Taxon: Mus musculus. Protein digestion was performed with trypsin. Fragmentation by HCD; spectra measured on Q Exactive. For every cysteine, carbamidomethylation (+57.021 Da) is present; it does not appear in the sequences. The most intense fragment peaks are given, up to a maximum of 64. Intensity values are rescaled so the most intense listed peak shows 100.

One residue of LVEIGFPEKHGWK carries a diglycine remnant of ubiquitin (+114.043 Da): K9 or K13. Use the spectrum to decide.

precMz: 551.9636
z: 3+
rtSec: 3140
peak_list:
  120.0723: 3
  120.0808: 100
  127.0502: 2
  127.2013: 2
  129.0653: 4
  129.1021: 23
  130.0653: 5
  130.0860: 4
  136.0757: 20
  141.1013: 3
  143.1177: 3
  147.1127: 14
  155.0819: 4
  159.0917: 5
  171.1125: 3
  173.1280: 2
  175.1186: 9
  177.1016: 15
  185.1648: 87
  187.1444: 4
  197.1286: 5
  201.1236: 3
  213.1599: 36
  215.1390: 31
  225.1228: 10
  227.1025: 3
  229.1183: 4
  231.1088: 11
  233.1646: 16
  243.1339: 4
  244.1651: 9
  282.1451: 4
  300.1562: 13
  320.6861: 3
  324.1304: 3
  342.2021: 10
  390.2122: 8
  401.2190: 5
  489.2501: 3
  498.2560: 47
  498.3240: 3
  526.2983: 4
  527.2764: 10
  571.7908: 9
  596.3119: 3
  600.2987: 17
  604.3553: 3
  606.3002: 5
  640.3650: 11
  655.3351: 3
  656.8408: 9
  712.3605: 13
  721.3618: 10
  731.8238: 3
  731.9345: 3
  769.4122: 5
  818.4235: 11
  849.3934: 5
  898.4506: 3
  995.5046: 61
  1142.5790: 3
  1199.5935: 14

It is on K9, making the peptide LVEIGFPEK(gg)HGWK. Placement on K9 fits y1+ at 147.1127, y3+ at 390.2122 and y4+ at 527.2764; placement on K13 does not.

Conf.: very high, 99%
Identified fragments:
mz,ion
147.1127,y1+
390.2122,y3+
527.2764,y4+
769.4122,y5+
898.4506,y6+
995.5046,y7+
498.2560,y7++
1142.5790,y8+
571.7908,y8++
1199.5935,y9+
600.2987,y9++
656.8408,y10++
721.3618,y11++
213.1599,b2+
342.2021,b3+
129.1021,y1-H2O+
130.0860,y1-NH3+
489.2501,y7-H2O++
712.3605,y11-H2O++
185.1648,a2+
143.1177,internal IG-CO
171.1125,internal IG
201.1236,internal VE-CO
215.1390,internal EI-CO
225.1228,internal EI-H2O
227.1025,internal PE
229.1183,internal VE
243.1339,internal EI
282.1451,internal EIG-H2O
300.1562,internal EIG
606.3002,internal PEK(gg)H
849.3934,internal PEK(gg)HGW
120.0808,imm. F
159.0917,imm. W